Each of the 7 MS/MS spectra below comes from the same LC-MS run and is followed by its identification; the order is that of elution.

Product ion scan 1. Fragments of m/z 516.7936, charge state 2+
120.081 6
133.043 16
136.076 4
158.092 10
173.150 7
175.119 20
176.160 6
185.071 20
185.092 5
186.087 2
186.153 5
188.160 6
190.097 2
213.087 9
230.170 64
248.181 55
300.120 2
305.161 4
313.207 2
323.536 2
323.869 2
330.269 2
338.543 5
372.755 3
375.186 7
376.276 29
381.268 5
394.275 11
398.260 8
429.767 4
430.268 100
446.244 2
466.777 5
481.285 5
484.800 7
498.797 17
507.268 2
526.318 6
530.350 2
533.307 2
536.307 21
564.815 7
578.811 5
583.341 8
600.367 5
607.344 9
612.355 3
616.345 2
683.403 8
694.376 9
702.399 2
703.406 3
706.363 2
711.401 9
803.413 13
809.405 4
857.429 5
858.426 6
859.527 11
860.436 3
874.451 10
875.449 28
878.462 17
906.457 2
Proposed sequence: [TMT6plex]-PAQGQFR, 0.85
Mass error: +1.1 ppm
What each peak is:
- intact tag, 230.170
- y1, 175.119
- y1-NH3, 158.092
- b5, 711.401
- b5-NH3, 694.376
- b4, 583.341
- a5, 683.403
- b2, 398.260
- b3, 526.318
- immonium F, 120.081
- y2-NH3, 305.161
- y6, 706.363
- y4, 507.268

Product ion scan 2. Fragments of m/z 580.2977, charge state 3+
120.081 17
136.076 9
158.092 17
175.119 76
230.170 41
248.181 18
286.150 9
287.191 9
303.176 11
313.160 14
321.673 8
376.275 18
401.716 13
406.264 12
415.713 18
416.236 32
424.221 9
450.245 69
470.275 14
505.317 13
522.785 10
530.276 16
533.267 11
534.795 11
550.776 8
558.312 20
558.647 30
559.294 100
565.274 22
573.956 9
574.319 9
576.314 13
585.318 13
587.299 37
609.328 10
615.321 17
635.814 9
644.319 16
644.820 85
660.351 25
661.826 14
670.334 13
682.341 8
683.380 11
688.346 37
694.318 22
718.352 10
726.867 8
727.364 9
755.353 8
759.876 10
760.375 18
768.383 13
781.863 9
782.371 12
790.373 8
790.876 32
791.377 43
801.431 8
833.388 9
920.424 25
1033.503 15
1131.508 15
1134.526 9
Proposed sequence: [TMT6plex]-GENGTLSREDFQR at M+1, 0.99
What each peak is:
- b10^2+, 644.820
- y1, 175.119
- y3, 450.245
- intact tag, 230.170
- b5, 688.346
- b4, 587.299
- b2, 416.236
- y7-NH3, 920.424
- a5, 660.351
- y5, 694.318
- y4, 565.274
- y1-NH3, 158.092
- immonium F, 120.081
- b3, 530.276
- y8-NH3, 1033.503
- y11^2+, 661.826
- b5-H2O, 670.334
- y2, 303.176
- b11^2+, 718.352
- b8^2+, 522.785
- precursor-H2O^3+, 573.956
- y2-NH3, 286.150
- b1, 287.191
- b10-H2O^2+, 635.814
- y6-NH3, 833.388
- b6, 801.431

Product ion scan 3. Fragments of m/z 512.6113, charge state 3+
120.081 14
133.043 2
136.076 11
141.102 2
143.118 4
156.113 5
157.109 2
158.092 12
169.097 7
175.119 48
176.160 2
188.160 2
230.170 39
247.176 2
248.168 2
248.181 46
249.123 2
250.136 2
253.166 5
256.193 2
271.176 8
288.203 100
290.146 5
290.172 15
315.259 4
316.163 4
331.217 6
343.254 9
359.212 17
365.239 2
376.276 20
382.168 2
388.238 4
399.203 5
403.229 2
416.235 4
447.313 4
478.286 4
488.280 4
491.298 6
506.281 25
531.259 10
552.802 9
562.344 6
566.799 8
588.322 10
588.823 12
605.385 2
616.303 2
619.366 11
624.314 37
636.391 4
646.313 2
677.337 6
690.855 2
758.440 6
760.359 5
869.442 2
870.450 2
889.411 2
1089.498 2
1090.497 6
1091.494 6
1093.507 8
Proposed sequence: [TMT6plex]-EFLRNNEDLR at M+1, 0.99
What each peak is:
- y2, 288.203
- y1, 175.119
- intact tag, 230.170
- b8^2+, 624.314
- b2, 506.281
- b1, 359.212
- immonium F, 120.081
- y1-NH3, 158.092
- b3, 619.366
- y2-NH3, 271.176
- b7^2+, 566.799
- a1, 331.217
- b4-NH3, 758.440
- y6, 760.359
- a2, 478.286
- b4^2+, 388.238
- y1-H2O, 157.109
- y5, 646.313
- y3, 403.229

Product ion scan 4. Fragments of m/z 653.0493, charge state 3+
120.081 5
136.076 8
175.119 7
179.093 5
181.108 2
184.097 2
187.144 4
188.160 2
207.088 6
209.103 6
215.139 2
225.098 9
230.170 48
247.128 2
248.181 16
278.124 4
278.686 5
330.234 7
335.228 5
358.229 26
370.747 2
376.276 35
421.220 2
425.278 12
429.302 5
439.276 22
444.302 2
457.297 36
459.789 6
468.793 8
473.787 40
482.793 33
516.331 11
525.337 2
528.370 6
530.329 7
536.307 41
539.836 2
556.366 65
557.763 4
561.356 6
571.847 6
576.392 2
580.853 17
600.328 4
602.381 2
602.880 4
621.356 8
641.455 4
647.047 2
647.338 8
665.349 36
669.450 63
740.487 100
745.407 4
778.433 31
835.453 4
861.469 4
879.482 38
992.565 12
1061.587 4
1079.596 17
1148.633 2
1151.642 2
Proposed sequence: [TMT6plex]-QVVIAHSLTLEC[Carbamidomethyl]K[TMT6plex] at M+1, 0.99
What each peak is:
- b5, 740.487
- b3, 556.366
- b4, 669.450
- intact tag, 230.170
- y2, 536.307
- b7-H2O^2+, 473.787
- y5, 879.482
- y3, 665.349
- b2, 457.297
- y1, 376.276
- b7^2+, 482.793
- y4, 778.433
- b1, 358.229
- b6^2+, 439.276
- b9-H2O^2+, 580.853
- y7, 1079.596
- y6, 992.565
- internal-HS, 225.098
- y3-H2O, 647.338
- b8-H2O^2+, 530.329
- a1, 330.234
- a3, 528.370
- internal-AH, 209.103
- internal-HS-H2O, 207.088
- a2, 429.302
- internal-LT-CO, 187.144
- y5-H2O, 861.469
- y7-H2O, 1061.587
- a4, 641.455
- internal-LT, 215.139
- internal-AH-CO, 181.108
- precursor-NH3^3+, 647.047

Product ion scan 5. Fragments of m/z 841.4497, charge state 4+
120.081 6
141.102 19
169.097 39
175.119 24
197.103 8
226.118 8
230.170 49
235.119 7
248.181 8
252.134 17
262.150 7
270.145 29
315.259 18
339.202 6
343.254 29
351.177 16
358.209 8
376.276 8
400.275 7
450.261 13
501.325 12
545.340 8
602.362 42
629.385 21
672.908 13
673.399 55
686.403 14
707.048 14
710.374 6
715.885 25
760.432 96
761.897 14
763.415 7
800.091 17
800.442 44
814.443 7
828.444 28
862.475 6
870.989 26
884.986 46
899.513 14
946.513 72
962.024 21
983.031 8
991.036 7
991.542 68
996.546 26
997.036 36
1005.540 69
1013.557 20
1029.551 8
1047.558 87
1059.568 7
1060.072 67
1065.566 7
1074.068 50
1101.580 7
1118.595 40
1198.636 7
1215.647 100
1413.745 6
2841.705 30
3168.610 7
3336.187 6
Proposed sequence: [TMT6plex]-IGTQGNVNFGGRPQLPGSHPATWSAGGIISR at M+1, 0.99
What each peak is:
- y12, 1215.647
- y8, 760.432
- y10, 1047.558
- y9, 946.513
- b18^2+, 1005.540
- y7, 673.399
- b19^2+, 1074.068
- intact tag, 230.170
- b15^2+, 884.986
- b6, 800.442
- y6, 602.362
- y11, 1118.595
- internal-PA, 169.097
- internal-PAT, 270.145
- b1, 343.254
- b14^2+, 828.444
- b12^2+, 715.885
- y1, 175.119
- b4, 629.385
- b17^2+, 962.024
- b8, 1013.557
- internal-PA-CO, 141.102
- a1, 315.259
- internal-PAT-H2O, 252.134
- b5, 686.403
- b7, 899.513
- b3, 501.325
- y10-H2O, 1029.551
- y5, 545.340
- y3-NH3, 358.209
- internal-PQ, 226.118
- y2, 262.150
- b2, 400.275
- internal-HP, 235.119
- y22^2+, 1101.580
- immonium F, 120.081
- b12-NH3, 1413.745
- internal-PQL, 339.202

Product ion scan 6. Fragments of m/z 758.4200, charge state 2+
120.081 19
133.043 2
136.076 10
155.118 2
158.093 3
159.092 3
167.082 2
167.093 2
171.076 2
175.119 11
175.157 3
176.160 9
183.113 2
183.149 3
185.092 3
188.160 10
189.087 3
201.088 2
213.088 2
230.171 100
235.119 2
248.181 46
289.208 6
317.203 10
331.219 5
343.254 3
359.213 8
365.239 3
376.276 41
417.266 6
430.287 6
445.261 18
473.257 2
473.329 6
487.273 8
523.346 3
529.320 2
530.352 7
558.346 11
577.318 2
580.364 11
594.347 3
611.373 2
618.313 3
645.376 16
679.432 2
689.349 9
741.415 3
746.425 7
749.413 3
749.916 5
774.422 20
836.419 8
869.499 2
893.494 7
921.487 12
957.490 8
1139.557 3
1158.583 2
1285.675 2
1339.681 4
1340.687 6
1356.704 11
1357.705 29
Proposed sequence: [TMT6plex]-EQMAFVGFK[TMT6plex] at M+1, 0.90
What each peak is:
- intact tag, 230.171
- y1, 376.276
- immonium F, 120.081
- y3, 580.364
- b4, 689.349
- b1, 359.213
- b5, 836.419
- b2, 487.273
- precursor-NH3^2+ isotope, 749.916
- a1, 331.219
- b3, 618.313
- precursor-NH3^2+, 749.413
- y2, 523.346
- y4, 679.432

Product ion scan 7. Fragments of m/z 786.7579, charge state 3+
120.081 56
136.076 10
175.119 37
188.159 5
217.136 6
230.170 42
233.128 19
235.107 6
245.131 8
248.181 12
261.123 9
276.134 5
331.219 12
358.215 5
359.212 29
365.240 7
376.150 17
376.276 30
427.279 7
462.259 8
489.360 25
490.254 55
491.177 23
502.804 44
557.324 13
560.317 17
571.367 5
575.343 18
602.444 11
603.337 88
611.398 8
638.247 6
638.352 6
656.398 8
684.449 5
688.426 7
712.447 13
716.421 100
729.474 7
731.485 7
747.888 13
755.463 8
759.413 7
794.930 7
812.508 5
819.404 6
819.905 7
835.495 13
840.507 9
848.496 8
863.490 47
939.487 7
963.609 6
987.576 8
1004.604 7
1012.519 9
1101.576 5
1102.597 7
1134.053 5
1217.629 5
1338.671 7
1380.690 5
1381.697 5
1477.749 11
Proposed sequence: [TMT6plex]-EMLLFPYDDFQTAILRR at M+1, 0.99
What each peak is:
- b4, 716.421
- b3, 603.337
- immonium F, 120.081
- b2, 490.254
- b5, 863.490
- y8^2+, 502.804
- intact tag, 230.170
- y1, 175.119
- b1, 359.212
- internal-PYDD, 491.177
- internal-PY-CO, 233.128
- a3, 575.343
- internal-PYD, 376.150
- y9^2+, 560.317
- y6-NH3, 712.447
- y12^2+, 747.888
- a5, 835.495
- y2, 331.219
- y12-NH3, 1477.749
- immonium Y, 136.076
- y7-NH3, 840.507
- internal-PY, 261.123
- y8-NH3, 987.576
- internal-ML, 245.131
- y5-NH3, 611.398
- a2, 462.259
- y8, 1004.604
- y6^2+, 365.240
- y3-NH3, 427.279
- y6, 729.474
- a4, 688.426
- y9-NH3, 1102.597
- internal-ML-CO, 217.136
- internal-PYDDF, 638.247
- y11-NH3 isotope, 1381.697
- internal-FQ, 276.134
- y11-NH3, 1380.690
- internal-MLL, 358.215
- y10-NH3, 1217.629

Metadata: Sampled organism(s): Homo sapiens. Sample conditions: material: lung tissue; clinical group: never-smoker lung adenocarcinoma without EGFR or ALK alteration; extract: tryptic peptides, high-pH reversed-phase fraction, global proteome; fraction: 12. The enzyme used for digestion was trypsin. Spectra from Q Exactive, fragmentation method HCD.